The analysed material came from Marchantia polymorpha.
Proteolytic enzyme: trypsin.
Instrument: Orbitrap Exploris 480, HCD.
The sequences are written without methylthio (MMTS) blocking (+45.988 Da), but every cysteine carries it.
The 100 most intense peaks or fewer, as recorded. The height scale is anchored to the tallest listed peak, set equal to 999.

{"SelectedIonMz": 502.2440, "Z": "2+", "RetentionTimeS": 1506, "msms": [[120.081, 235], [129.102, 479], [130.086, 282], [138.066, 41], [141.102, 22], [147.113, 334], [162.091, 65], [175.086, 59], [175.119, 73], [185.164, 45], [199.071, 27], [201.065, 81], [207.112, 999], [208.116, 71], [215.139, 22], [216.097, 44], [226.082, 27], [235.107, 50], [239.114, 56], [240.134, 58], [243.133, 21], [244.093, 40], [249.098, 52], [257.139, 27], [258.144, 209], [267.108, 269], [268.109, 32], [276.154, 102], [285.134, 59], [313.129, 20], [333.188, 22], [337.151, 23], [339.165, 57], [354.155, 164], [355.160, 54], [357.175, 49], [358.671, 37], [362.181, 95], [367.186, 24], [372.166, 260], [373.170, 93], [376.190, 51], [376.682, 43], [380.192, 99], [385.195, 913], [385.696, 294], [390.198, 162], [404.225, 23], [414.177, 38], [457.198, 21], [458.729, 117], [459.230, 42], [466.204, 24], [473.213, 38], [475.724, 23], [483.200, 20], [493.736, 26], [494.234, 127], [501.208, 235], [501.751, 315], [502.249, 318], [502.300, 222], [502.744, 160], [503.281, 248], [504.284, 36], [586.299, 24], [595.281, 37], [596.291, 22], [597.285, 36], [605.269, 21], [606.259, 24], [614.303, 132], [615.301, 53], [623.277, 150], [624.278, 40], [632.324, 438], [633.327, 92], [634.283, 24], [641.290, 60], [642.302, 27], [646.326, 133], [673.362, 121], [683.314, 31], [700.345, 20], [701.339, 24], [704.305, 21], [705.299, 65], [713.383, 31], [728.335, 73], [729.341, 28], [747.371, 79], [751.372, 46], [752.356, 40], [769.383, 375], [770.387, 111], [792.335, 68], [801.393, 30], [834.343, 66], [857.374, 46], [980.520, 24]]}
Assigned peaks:
  147.113 y1
  276.154 y2
  390.198 y3
  632.324 y5
  769.383 y6
  385.195 y6^2
  458.729 y7^2
  235.107 b2
  372.166 b3
  728.335 b6
  857.374 b7
  129.102 y1-18
  130.086 y1-17
  258.144 y2-18
  751.372 y6-18
  752.356 y6-17
  376.190 y6-18^2
  376.682 y6-17^2
  354.155 b3-18
  483.200 b4-18
  207.112 a2
  493.736 p-17^2
  215.139 int EL-28
  216.097 int NE-28
  226.082 int NE-18
  239.114 int HE-28
  243.133 int EL
  244.093 int NE
  249.098 int HE-18
  257.139 int FH-28
  267.108 int HE
  285.134 int FH
  339.165 int ELN-18
  357.175 int ELN
  362.181 int HEL-18
  380.192 int HEL
  414.177 int FHE
  494.234 int HELN
  120.081 imm F
  208.116 a2 M+1
  268.109 int HE M+1
  355.160 b3-18 M+1
  373.170 b3 M+1
  385.696 y6^2 M+1
  459.230 y7^2 M+1
  633.327 y5 M+1
  729.341 b6 M+1
  770.387 y6 M+1
First choice: SFHELNEK [99%]
Modifications: none; Error: -3.6 ppm; Backbone bonds with an ion: 6 of 7; Organism: Marchantia polymorpha; Precursor neutral mass: 1002.473 Da; Residues whose order the peaks leave open: E4-L5